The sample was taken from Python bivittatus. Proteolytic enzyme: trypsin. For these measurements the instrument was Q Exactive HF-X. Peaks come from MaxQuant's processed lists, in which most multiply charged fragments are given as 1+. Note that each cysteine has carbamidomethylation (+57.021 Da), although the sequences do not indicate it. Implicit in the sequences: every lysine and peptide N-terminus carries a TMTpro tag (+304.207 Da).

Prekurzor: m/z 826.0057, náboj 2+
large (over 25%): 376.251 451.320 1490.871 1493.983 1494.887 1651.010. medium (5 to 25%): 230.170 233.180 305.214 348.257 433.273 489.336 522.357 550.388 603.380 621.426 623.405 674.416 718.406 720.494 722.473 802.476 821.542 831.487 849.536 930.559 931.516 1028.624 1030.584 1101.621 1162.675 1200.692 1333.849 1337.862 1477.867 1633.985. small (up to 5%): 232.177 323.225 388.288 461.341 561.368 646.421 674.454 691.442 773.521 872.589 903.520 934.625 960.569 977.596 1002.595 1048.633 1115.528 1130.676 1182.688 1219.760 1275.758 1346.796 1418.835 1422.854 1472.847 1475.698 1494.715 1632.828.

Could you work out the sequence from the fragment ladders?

Taking the precursor at m/z 826.0057 with its charge of 2+, we get a neutral mass of 1649.997 Da.

y series, reading in from the C-terminus, initial value water plus a proton (19.018):
y1 451.320: +432.302 = K(+304.21)
y2 550.388: +99.068 = V
y3 621.426: +71.038 = A
y4 720.494: +99.068 = V
y5 849.536: +129.042 = E
y6 977.596: +128.060 = Q
y7 1048.633: +71.037 = A
y8 1162.675: +114.042 = N
y9 1275.758: +113.083 = L/I
Interval from the last y ion to the full peptide (MH+): 375.25 = A with the terminal +304.21

The b-ion series, read from the N-terminus, with a start of 1.007 (one proton):
b1 376.251: +375.244 = A with the terminal +304.21
b2 489.336: +113.085 = L/I
b3 603.380: +114.044 = N
b4 674.416: +71.036 = A
b5 802.476: +128.060 = Q
b6 931.516: +129.040 = E
b7 1030.584: +99.068 = V
b8 1101.621: +71.037 = A
b9 1200.692: +99.071 = V
Between the last b ion and the whole peptide (MH+ - H2O): 432.30 = K(+304.21)

Record: peptide AINAQEVAVK, matched; mass 1649.996 Da, calculated. The steps do not tell L from I, so the letters chosen there are not shown by the ladders.

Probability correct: 99%
Matched peaks: {"parent": 1651.010, "y1": 451.320, "b1": 376.251, "b6": 931.516, "y3": 621.426, "b7": 1030.584, "b2": 489.336, "b8": 1101.621, "b3": 603.380, "tag ion": 305.214, "y2": 550.388, "b9": 1200.692, "b5": 802.476, "b4": 674.416, "y4": 720.494, "y5": 849.536, "y8": 1162.675, "a1": 348.257, "y6": 977.596, "y7": 1048.633, "y9": 1275.758, "a6": 903.520, "a4": 646.421, "a2": 461.341, "y6-NH3": 960.569, "a7": 1002.595, "b9-H2O": 1182.688}